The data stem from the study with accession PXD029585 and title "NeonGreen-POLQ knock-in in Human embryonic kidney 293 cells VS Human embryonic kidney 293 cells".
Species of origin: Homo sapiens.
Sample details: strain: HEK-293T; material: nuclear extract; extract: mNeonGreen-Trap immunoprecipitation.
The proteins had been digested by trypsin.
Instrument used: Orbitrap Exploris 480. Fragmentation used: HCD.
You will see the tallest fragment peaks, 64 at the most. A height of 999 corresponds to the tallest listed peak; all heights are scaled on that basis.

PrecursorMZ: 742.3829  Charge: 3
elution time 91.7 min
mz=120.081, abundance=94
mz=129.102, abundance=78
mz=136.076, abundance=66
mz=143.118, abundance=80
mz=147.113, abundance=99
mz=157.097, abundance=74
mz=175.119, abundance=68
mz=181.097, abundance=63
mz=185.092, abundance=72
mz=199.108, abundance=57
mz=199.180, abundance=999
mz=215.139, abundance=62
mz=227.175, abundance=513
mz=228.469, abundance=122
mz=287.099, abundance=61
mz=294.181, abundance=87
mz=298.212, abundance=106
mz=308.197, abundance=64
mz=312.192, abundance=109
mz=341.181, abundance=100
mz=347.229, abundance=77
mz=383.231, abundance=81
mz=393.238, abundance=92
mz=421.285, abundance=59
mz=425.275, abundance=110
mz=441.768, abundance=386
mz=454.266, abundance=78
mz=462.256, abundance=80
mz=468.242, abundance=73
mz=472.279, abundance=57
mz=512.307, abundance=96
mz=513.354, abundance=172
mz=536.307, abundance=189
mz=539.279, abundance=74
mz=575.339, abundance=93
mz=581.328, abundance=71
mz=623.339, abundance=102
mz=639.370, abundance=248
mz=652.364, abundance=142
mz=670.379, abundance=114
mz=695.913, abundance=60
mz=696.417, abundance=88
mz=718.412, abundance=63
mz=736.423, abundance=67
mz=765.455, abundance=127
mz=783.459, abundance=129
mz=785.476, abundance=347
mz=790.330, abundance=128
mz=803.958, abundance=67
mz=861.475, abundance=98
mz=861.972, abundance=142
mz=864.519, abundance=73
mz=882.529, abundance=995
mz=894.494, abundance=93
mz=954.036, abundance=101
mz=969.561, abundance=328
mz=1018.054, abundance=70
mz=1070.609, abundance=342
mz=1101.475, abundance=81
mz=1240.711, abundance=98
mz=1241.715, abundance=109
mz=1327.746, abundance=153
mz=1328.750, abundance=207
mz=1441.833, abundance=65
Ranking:
1. RQSSESDIESVIYTIEAVAK: 60%
Measured neutral mass: 2224.127 Da
Annotation: y(1)-H2O 129.102, imm(Y) 136.076, y(1) 147.113, y(13)^2 718.412, b(7) 790.330, y(8) 894.494, b(10)-H2O 1101.475
Probably co-isolated: LIASSPTLISGITSPPLLDSIK, charge 3, m/z 741.77; its peaks: b(2) 227.175, b(3) 298.212, y(3) 347.229, y(4) 462.256, b(5) 472.279, y(5) 575.339, b(7) 670.379, b(8) 783.459, y(7) 785.476, y(8) 882.529, y(9) 969.561, y(10) 1070.609, y(12) 1240.711, y(13) 1327.746